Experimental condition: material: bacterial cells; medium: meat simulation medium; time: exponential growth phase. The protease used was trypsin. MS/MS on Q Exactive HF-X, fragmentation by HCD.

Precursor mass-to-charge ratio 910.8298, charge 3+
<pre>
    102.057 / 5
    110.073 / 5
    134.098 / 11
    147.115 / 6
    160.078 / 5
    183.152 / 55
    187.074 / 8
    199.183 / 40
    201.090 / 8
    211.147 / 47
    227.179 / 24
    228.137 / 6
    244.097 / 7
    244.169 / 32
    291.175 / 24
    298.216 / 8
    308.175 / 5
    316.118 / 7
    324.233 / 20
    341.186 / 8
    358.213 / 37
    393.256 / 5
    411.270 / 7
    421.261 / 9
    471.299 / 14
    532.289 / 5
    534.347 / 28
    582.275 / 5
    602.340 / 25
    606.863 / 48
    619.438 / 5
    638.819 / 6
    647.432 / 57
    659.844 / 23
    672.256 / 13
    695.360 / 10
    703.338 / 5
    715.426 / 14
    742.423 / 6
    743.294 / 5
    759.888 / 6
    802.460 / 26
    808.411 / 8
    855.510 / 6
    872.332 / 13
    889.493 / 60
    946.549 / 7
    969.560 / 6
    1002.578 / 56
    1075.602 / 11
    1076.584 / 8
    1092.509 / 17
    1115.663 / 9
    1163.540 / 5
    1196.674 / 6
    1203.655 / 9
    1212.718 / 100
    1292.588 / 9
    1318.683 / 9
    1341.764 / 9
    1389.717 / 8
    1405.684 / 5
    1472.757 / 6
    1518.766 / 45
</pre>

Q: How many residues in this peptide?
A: 25 amino acid residues.

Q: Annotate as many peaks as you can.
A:
147.115	y1
244.169	y2
358.213	y3
471.299	y4
602.340	y5
715.426	y6
802.460	y7
889.493	y8
1002.578	y9
1115.663	y10
1212.718	y11
606.863	y11++
1341.764	y12
227.179	b2
298.216	b3
534.347	b5
647.432	b6
946.549	b9
1075.602	b10
1203.655	b11
1318.683	b12
659.844	b12++
1389.717	b13
695.360	b13++
1518.766	b14
759.888	b14++
808.411	b15++
341.186	y3-NH3
199.183	a2
619.438	a6
183.152	int(IP-CO)
187.074	int(DA)
201.090	int(AE)
211.147	int(IP)
228.137	int(IN)
244.097	int(QD)
308.175	int(AVH)
316.118	int(DAE)
324.233	int(PIL)
421.261	int(IAVH)
672.256	int(PSDEQD)
102.057	imm(E)
110.073	imm(H)

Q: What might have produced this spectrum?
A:
* IIAVHIPSDEQDAEPILSSIMINPK (near certain)

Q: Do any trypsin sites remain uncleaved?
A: No missed sites.